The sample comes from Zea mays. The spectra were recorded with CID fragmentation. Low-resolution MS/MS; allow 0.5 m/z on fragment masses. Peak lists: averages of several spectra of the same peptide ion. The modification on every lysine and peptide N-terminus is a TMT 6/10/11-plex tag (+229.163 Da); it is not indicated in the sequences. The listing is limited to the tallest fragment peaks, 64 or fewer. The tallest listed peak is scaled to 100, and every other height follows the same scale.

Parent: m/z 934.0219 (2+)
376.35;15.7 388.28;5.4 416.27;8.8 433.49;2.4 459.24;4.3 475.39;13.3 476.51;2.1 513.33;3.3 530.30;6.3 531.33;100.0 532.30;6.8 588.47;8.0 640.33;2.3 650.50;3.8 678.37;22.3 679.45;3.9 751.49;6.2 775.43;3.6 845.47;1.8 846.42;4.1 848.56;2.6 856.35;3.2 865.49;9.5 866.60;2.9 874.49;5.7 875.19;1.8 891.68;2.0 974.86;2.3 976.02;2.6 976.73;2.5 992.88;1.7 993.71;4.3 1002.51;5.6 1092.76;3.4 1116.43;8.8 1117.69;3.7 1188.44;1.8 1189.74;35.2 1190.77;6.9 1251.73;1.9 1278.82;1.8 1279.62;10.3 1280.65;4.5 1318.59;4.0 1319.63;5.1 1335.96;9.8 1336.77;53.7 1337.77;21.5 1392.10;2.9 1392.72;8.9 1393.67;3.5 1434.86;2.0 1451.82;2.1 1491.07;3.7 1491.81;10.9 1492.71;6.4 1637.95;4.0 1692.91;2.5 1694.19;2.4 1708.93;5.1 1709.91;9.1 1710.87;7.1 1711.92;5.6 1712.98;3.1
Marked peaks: y(1) +K 376.35, y(2) +V 475.39, y(3) +I 588.47, y(4) +Y 751.49, y(5) +N 865.49, y(6) +Q 993.71, y(7) +V 1092.76, y(8) +P 1189.74, y(9) +F 1336.77, y(10) +D 1451.82, b(2) +GE 416.27, b(3) +D 531.33, b(4) +F 678.37, b(5) +P 775.43, b(6) +V 874.49, b(7) +Q 1002.51, b(8) +N 1116.43, b(9) +Y 1279.62, b(10) +I 1392.72, b(11) +V 1491.81, y(5)-NH3 848.56, y(10)-NH3 1434.86, b(3)-H2O 513.33, a(2) 388.28, a(4) 650.50, y(2) isotope 476.51, b(3) isotope 532.30, b(4) isotope 679.45, y(5) isotope 866.60, y(8) isotope 1190.77, b(9) isotope 1280.65, y(9) isotope 1337.77, b(10) isotope 1393.67, b(11) isotope 1492.71
Suggested sequence: GEDFPVQNYIVK
How sure: 99%
Modified residues: only the fixed ones
Molecular formula: C81[13C]8H137N17[15N]2O24
Cleavages seen: 10 of 11
Stretches of unproven order: G1-E2